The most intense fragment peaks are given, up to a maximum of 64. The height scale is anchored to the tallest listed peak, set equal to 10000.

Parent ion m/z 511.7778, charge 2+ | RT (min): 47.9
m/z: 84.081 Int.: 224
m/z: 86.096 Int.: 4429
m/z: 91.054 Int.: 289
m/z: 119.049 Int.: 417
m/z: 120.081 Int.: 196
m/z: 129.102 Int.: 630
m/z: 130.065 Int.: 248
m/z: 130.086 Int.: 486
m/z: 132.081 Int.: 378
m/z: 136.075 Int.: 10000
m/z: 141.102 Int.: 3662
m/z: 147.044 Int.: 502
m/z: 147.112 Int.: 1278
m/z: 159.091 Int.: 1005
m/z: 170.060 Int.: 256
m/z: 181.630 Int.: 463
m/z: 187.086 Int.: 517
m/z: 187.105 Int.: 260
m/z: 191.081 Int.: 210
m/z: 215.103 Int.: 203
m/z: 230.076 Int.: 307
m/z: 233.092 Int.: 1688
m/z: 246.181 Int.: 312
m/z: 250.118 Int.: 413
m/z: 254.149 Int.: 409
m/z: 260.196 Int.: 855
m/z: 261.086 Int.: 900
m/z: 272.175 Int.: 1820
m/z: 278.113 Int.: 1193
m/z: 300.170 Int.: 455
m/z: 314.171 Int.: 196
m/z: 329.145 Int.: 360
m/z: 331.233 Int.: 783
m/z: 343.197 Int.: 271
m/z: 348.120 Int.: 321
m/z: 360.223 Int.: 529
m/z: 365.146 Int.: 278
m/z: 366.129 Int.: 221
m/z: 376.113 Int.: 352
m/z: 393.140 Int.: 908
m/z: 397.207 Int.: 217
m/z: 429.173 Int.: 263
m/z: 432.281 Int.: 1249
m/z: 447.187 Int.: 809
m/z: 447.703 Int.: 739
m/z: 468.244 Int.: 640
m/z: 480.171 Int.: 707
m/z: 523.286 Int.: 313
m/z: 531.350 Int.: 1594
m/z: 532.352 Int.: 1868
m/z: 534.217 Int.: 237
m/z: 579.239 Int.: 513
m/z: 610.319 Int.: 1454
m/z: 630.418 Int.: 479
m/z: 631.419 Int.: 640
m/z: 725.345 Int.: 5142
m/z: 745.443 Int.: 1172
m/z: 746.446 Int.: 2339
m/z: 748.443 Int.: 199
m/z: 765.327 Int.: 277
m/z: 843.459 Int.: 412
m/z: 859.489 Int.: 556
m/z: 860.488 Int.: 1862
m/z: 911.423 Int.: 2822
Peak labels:
y1 +K: 147.112
y2 +L: 260.196
y3 +A: 331.233
y4 +T: 432.281
y5 +V: 531.350
y6 +V: 630.418
y7 +D: 745.443
y8 +N: 859.489
b2 +YN: 278.113
b3 +D: 393.140
y1-H2O: 129.102
y1-NH3: 130.086
b2-NH3: 261.086
b3-NH3: 376.113
a2: 250.118
a3: 365.146
int(DV-CO): 187.105
int(DV): 215.103
int(ND): 230.076
int(DVV): 314.171
int(NDV): 329.145
imm. K-NH3: 84.081
imm. L/I: 86.096
imm. Y: 136.075
Assignment: YNDVVTALK (0.99)
Mods: none
Calculated monoisotopic mass: 1021.5444 Da
Explained intensity: 45%
Residues the ladder does not order: none
Probably mixed in: IWDSYNVK [z=2] - y2 246.181, b2 300.170, y3 360.223, y4 523.286, y5 610.319, y6 725.345, y7 911.423

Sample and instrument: The origin of the sample is Arabidopsis thaliana. Conditions of this sample: genotype: DCS3 overexpression (HA tag); treatment: immunoprecipitation bait DCS3 (HA tag). The enzyme used for digestion was trypsin. Acquisition: HCD on Orbitrap Fusion.